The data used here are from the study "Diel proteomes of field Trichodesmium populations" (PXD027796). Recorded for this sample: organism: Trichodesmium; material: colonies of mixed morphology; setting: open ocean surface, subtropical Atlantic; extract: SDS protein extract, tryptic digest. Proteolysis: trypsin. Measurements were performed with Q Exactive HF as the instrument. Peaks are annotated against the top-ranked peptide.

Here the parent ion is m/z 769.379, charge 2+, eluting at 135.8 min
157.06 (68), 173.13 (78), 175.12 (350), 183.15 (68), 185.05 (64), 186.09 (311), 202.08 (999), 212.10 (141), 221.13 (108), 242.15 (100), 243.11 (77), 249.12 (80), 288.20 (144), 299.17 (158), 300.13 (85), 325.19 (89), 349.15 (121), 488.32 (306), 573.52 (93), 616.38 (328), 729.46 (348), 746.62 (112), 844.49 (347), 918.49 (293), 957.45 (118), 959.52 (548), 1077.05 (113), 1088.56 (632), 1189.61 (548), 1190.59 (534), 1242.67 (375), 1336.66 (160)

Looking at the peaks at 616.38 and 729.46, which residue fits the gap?
A residue mass of 113.08, that of leucine or isoleucine (L/I), matches the observed gap of 113.08.

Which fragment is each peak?
m/z 175.12: y1
m/z 288.20: y2
m/z 488.32: y4
m/z 616.38: y5
m/z 729.46: y6
m/z 844.49: y7
m/z 959.52: y8
m/z 1088.56: y9
m/z 1189.61: y10
m/z 1336.66: y11
m/z 202.08: b2
m/z 349.15: b3
m/z 185.05: b2-NH3
m/z 221.13: int. FT-CO
m/z 242.15: int. LQ
m/z 249.12: int. FT

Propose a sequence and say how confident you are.
SNFTEDDLQTVIR, probability 99%